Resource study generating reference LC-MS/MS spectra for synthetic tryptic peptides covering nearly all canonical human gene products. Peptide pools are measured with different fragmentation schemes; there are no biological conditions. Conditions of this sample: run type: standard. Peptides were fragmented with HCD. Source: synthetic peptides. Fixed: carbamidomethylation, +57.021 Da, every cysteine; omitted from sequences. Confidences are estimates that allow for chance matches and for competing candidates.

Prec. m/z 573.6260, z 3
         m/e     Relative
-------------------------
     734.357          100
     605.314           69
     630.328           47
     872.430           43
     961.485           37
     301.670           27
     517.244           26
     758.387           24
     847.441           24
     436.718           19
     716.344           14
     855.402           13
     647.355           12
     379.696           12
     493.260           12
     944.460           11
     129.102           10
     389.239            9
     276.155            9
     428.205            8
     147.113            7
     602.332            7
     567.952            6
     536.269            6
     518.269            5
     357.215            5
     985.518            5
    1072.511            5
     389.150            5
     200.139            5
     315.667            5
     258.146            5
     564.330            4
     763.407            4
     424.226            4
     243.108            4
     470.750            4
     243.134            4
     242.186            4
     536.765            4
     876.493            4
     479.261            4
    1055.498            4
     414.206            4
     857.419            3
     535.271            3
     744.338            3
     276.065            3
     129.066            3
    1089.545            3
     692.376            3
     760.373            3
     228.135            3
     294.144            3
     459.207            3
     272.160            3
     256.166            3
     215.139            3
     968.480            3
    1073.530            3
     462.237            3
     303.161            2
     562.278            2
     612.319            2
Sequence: KLDCIQNLESEIEK (0.99)
Mods: only the fixed ones
Elemental formula: C72H123N19O27S
Monoisotopic mass: 1717.8557 Da
Matched intensity: 85%
Cleavages seen: 11 of 13
Neutral mass: 1717.856 Da
Residues whose order the peaks leave open: K1-L2, S10-E11
Peaks accounted for: y_1-H2O at 129.102 | y_1 at 147.113 | internal NL-CO at 200.139 | internal LE-CO at 215.139 | internal NL at 228.135 | b_2 at 242.186 | internal QN at 243.108 | internal LE at 243.134 | y_2-H2O at 258.146 | internal DC at 276.065 | y_2 at 276.155 | y_5(2+) at 303.161 | b_5(2+) at 315.667 | b_3 at 357.215 | b_6(2+) at 379.696 | internal LDC at 389.150 | y_3 at 389.239 | y_7(2+) at 424.226 | b_7-NH3(2+) at 428.205 | b_7(2+) at 436.718 | internal LESE at 459.207 | b_8(2+) at 493.260 | b_4 at 517.244 | y_9-H2O(2+) at 536.269 | y_9-NH3(2+) at 536.765 | prec-NH3(3+) at 567.952 | a_5 at 602.332 | y_5 at 605.314 | b_5-H2O at 612.319 | b_5 at 630.328 | y_6-H2O at 716.344 | y_6 at 734.357 | b_6 at 758.387 | y_7 at 847.441 | b_7-NH3 at 855.402 | b_7 at 872.430 | y_8-NH3 at 944.460 | y_8 at 961.485 | b_8-NH3 at 968.480 | b_8 at 985.518 | y_9-NH3 at 1072.511 | y_9 at 1089.545